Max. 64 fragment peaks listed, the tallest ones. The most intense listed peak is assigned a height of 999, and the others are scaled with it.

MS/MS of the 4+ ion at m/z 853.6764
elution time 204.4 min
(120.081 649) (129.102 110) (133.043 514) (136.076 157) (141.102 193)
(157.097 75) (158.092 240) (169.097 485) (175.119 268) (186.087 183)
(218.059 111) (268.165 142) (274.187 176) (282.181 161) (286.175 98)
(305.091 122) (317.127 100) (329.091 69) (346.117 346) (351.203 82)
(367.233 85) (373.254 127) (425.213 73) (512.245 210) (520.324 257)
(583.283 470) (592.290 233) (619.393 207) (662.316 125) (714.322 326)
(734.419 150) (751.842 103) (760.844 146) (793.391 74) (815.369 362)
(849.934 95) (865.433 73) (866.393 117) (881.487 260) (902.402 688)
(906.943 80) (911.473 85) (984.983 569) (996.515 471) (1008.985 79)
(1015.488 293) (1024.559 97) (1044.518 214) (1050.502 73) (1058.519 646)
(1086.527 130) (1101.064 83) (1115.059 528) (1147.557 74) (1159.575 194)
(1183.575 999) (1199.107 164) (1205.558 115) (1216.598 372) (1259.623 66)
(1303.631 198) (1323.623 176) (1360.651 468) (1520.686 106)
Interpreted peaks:
175.119  y1 +R
425.213  y3 +SY
512.245  y4 +S
583.283  y5 +A
714.322  y6 +M
815.369  y7 +T
902.402  y8 +S
1015.488  y9 +I
1086.527  y10 +A
1183.575  y11 +P
592.290  y11++
157.097  b2 +VG
317.127  b3 +C(+57.02)
1205.558  b11
984.983  b18++
1058.519  b19++ +F
1115.059  b20++ +L
1199.107  b22++ +PA
158.092  y1-NH3
129.102  a2
141.102  internal-PA-CO
169.097  internal-PA
218.059  internal-GC(+57.02)
282.181  internal-LPA
120.081  imm(F)
133.043  imm(C(cam))
136.076  imm(Y)
Best candidate: VGC(+57.02)TLTTTYAHPRPTPTNFLPAISTMASSYR (99%)
Molecular formula: C150H235N41O46S2
Backbone bonds with an ion: 15 of 30
Protein match: Tektin-3 (TEKT3, Q9BXF9)
Protein positions: 4-34
Species: Homo sapiens
Neutral mass: 3410.676 Da
Residues whose order the peaks leave open: V1-G2, T4-H11, P12-N18, S29-Y30

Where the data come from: The sample comes from Homo sapiens. Experimental condition: material: ejaculated spermatozoa. For digestion, trypsin was used. Method used for fragmentation: HCD.